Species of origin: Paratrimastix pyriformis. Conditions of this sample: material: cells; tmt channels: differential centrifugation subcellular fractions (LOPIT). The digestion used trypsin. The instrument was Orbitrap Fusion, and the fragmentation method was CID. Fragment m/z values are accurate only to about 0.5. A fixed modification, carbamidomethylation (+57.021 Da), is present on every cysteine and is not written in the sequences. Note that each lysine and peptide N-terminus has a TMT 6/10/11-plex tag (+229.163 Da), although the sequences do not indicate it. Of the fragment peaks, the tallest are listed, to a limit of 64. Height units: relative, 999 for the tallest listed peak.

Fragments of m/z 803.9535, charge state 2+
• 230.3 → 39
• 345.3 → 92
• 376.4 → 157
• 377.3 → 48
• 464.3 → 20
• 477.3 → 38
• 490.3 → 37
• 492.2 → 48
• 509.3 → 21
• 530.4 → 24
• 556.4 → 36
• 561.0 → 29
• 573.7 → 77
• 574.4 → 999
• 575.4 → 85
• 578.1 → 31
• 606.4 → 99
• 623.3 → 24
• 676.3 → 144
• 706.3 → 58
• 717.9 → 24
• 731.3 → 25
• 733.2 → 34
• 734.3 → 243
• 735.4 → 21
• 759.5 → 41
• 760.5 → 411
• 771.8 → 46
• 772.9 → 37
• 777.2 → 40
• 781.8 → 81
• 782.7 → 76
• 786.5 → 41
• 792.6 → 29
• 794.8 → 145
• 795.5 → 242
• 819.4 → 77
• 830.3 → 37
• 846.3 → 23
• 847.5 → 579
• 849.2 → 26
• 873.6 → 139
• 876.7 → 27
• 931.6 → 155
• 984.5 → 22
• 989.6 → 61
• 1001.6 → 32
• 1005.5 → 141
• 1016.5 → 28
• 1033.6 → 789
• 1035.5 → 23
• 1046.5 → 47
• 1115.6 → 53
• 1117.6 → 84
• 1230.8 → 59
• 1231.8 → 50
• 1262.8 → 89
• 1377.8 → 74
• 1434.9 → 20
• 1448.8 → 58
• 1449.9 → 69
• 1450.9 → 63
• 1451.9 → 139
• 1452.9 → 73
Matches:
1. DFNQLWPTK: 99%
Theoretical neutral mass: 1605.8921 Da
Error: +0.2 ppm
Explained intensity: 64%
Bonds covered: 8 of 8
Protein match: Alpha-1,4 glucan phosphorylase (PAPYR_3115, A0ABQ8UUU0)
Observed mass: 1605.892 Da
Stretches of unproven order: none
Fragment annotation:
345.3	b1
376.4	y1
377.3	y1 M+1
464.3	a2
477.3	y2
492.2	b2
556.4	y3-H2O
574.4	y3
575.4	y3 M+1
606.4	b3
734.3	b4
735.4	b4 M+1
760.5	y4
794.8	precursor-H2O++
847.5	b5
873.6	y5
1001.6	y6
1005.5	a6
1016.5	b6-NH3
1033.6	b6
1115.6	y7
1262.8	y8